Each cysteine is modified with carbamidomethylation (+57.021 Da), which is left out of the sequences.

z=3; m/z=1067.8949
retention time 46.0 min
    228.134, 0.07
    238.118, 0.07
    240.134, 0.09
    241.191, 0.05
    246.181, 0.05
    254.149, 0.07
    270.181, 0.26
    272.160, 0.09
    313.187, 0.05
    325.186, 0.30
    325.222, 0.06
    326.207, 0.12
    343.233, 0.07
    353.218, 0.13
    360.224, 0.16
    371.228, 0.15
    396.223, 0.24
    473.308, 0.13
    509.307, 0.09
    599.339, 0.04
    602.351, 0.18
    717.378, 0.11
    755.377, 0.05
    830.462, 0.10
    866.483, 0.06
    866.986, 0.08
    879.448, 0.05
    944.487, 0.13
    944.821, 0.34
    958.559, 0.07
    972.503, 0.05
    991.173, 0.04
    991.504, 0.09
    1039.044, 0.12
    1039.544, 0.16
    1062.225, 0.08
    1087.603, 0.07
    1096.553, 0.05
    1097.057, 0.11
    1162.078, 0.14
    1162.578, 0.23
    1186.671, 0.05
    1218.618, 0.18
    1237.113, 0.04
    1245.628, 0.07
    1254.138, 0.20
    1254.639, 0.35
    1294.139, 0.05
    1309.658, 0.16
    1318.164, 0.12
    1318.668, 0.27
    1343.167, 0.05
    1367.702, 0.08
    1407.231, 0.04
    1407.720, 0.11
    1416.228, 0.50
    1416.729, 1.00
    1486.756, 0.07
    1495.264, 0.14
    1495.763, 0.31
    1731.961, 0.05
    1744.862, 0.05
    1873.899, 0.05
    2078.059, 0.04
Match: VLGTPVQAIMDTEDRELFVEKLDEINVK 99%
Mods: none; Precursor error: -0.3 ppm; Cleavages seen: 20 of 27; Stretches of unproven order: V1-L2, T12-D14, R15-F18, V27-K28
Fragment ions: 228.134 = int VQ | 246.181 = y2 | 254.149 = int LGT-H2O | 270.181 = b3 | 272.160 = int LGT | 313.187 = int QAI | 325.186 = int PVQ | 343.233 = a4 | 353.218 = b4-H2O | 360.224 = y3 | 371.228 = b4 | 396.223 = int PVQA | 473.308 = y4 | 509.307 = int PVQAI | 602.351 = y5 | 717.378 = y6 | 830.462 = y7 | 866.483 = y14^2 | 866.986 = y14^2 M+1 | 958.559 = y8 | 1039.044 = y17^2 | 1039.544 = y17^2 M+1 | 1062.225 = prec-NH3^3 | 1087.603 = y9 | 1096.553 = y18^2 | 1097.057 = y18^2 M+1 | 1162.078 = y19^2 | 1162.578 = y19^2 M+1 | 1186.671 = y10 | 1218.618 = y20^2 | 1245.628 = y21-NH3^2 | 1254.138 = y21^2 | 1254.639 = y21^2 M+1 | 1309.658 = y22-NH3^2 | 1318.164 = y22^2 | 1318.668 = y22^2 M+1 | 1367.702 = y23^2 | 1407.231 = y24-H2O^2 | 1407.720 = y24-NH3^2 | 1416.228 = y24^2 | 1416.729 = y24^2 M+1 | 1486.756 = y26-NH3^2 | 1495.264 = y26^2 | 1495.763 = y26^2 M+1 | 1731.961 = y14

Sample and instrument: The protease here was trypsin. Instrument: Q Exactive; fragmentation: HCD.